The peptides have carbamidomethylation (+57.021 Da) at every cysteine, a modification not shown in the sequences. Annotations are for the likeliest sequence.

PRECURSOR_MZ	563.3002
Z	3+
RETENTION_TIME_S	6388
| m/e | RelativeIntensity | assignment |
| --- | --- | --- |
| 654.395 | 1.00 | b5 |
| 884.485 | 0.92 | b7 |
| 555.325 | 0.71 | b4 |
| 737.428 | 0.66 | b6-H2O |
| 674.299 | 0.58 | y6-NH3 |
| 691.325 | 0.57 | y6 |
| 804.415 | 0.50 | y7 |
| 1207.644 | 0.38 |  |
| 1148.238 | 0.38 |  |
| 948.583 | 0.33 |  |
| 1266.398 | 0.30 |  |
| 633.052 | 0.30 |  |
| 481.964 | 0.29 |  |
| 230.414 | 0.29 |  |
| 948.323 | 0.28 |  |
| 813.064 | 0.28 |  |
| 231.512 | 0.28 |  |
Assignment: (carb)-LRELVTELQSDDVK
Confidence: 35%
Neutral mass: 1686.879 Da

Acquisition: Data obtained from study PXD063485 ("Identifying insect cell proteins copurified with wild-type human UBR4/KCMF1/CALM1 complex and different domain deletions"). Origin (species): Trichoplusia ni. The peptides come from proteins digested with trypsin. Instrument and fragmentation method: Orbitrap Exploris 480, HCD.